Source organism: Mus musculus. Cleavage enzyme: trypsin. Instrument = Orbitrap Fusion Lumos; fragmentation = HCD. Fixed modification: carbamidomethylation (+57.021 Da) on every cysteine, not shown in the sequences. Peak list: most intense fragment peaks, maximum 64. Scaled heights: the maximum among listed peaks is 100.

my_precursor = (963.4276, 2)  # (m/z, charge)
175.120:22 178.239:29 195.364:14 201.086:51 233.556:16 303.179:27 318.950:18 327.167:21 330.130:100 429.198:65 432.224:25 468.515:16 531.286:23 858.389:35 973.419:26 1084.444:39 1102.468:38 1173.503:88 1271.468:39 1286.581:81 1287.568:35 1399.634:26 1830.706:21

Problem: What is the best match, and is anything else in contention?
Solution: AEEVILAEDET[Phospho]DVEQR (0.99)

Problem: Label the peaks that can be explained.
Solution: 175.120 (y(1)); 303.179 (y(2)); 432.224 (y(3)); 531.286 (y(4)); 1271.468 (y(10)); 201.086 (b(2)); 330.130 (b(3)); 429.198 (b(4)); 858.389 (y(7)-H3PO4); 973.419 (y(8)-H3PO4); 1102.468 (y(9)-H3PO4); 1173.503 (y(10)-H3PO4); 1286.581 (y(11)-H3PO4)

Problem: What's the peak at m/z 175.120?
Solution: The ion y(1) gives the peak at m/z 175.120; it corresponds to the last residue (R), charge 1+.